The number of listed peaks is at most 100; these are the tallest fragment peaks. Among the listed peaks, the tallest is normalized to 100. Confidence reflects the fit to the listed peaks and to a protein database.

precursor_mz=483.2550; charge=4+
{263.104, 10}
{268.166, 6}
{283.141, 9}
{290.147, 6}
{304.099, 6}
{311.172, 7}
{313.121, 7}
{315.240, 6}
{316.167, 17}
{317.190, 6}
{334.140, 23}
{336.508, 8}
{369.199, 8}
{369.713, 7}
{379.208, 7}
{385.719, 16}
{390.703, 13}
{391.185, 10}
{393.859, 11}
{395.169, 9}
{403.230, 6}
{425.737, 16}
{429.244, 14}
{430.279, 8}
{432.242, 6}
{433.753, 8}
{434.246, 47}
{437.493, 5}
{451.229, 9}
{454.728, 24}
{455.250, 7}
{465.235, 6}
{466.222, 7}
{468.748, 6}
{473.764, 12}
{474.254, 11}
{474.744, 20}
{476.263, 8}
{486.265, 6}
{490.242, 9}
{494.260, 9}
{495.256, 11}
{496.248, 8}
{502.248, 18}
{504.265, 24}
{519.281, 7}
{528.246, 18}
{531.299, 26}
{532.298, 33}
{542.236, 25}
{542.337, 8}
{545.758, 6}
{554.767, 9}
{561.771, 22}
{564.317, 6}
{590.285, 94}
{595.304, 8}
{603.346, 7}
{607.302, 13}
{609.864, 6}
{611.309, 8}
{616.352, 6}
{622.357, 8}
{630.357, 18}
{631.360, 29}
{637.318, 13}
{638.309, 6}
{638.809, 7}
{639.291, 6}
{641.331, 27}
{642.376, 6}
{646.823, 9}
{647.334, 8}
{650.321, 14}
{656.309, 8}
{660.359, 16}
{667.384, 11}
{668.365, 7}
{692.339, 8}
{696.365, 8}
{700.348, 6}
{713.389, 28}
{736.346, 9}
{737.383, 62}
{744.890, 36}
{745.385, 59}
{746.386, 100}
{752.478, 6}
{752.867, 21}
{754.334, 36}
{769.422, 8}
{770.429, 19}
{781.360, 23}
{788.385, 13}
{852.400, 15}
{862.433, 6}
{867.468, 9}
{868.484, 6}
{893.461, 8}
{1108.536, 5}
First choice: DTPKPGILEGFQDEQKK (probable, 90%)
Calculated mass: 1928.9844 Da
Precursor error: +3.4 ppm
Matched intensity: 12%
Bonds covered: 7 of 16
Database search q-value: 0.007
Protein: Uncharacterized protein (MXAN_2036, Q1DAQ8)
Organism: Myxococcus xanthus
Peak identities: [(290.15, "b6-NH3++"), (403.23, "b8-NH3++"), (476.26, "b9++"), (490.24, "y8++"), (545.76, "y9-H2O++"), (554.77, "y9++"), (595.30, "b16+++"), (611.31, "y10++"), (647.33, "y5+"), (696.37, "y12++"), (744.89, "y13++"), (745.39, "y13++ M+1"), (1108.54, "y9+")]

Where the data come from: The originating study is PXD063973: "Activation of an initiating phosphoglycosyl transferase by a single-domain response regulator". The sample was taken from Myxococcus xanthus DK 1622. Sample conditions: strain: DK1622 background; material: cells. The peptides come from proteins digested with trypsin. MS2 spectra: HCD, acquired on Orbitrap Exploris 480.